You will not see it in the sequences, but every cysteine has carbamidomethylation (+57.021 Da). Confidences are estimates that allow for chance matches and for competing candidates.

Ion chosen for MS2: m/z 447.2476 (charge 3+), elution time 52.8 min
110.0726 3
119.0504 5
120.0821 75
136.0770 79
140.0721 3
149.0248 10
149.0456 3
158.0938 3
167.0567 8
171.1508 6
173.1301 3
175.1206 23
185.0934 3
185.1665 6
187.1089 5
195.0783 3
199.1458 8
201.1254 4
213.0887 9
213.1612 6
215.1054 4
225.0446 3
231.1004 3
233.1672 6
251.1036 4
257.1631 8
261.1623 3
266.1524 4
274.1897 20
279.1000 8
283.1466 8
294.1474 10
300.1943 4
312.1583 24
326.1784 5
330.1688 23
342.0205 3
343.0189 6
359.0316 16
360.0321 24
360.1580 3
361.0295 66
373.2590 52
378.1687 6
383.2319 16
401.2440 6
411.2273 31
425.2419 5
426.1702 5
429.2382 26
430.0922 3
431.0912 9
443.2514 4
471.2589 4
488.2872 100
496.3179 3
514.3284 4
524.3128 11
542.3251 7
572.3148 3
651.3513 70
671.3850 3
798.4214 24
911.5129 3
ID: ETVVIFYDVVR - 99%
Mods: none; Calculated monoisotopic mass: 1338.7184 Da; Precursor mass error: +2.0 ppm; Intensity explained: 76%; Organism: Homo sapiens; Order taken from the database: E1-T2
Assigned peaks: 120.0821 is imm(F), 136.0770 is imm(Y), 158.0938 is y1-NH3, 171.1508 is int. VV-CO, 173.1301 is int. TV-CO, 175.1206 is y1, 185.1665 is int. VI-CO, 187.1089 is int. DV-CO, 199.1458 is int. VV, 201.1254 is int. TV, 213.0887 is b2-H2O, 213.1612 is int. VI, 215.1054 is int. DV, 231.1004 is b2, 233.1672 is int. IF-CO, 251.1036 is int. YD-CO, 257.1631 is y2-NH3, 261.1623 is int. IF, 274.1897 is y2, 279.1000 is int. YD, 300.1943 is int. TVV, 312.1583 is b3-H2O, 326.1784 is y5^2+, 330.1688 is b3, 373.2590 is y3, 378.1687 is int. YDV, 401.2440 is a4, 411.2273 is b4-H2O, 426.1702 is int. FYD, 429.2382 is b4, 471.2589 is y4-NH3, 488.2872 is y4, 514.3284 is a5, 524.3128 is b5-H2O, 542.3251 is b5, 651.3513 is y5, 671.3850 is b6-H2O, 798.4214 is y6, 911.5129 is y7

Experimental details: The origin of the sample is Homo sapiens. Proteolytic enzyme: trypsin. Fragmentation type: HCD.